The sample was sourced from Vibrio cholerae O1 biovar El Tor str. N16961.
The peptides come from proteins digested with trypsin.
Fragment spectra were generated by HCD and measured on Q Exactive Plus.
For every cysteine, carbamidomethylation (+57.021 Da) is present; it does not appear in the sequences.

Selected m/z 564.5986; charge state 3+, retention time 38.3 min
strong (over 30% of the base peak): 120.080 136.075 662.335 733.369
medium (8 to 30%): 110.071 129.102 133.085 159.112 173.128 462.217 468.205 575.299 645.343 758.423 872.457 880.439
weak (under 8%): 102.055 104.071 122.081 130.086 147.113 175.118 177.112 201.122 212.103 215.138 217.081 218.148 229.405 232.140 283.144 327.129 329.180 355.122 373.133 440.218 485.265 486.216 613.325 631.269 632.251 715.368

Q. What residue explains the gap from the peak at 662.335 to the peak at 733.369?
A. Spacing 71.034 -> alanine (A), residue mass 71.037.

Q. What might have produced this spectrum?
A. ENELYYFASIDEAK
Match confidence: secure, 99%
Other possibilities: none close

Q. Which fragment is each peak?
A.
imm. F: 120.080
imm. Y: 136.075
y6+: 662.335
y7+: 733.369
y1-H2O+: 129.102
y4+: 462.217
y8+: 880.439
b4-H2O+: 468.205
y5+: 575.299
y2+: 218.148
y1+: 147.113
b3-H2O+: 355.122
a1+: 102.055
b3+: 373.133
y1-NH3+: 130.086
b5-H2O+: 631.269
b4+: 486.216
y7-H2O+: 715.368
b5-NH3+: 632.251
int LYY: 440.218
y3-H2O+: 329.180
y2-NH3+: 201.122

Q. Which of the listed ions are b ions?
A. b3 and b4.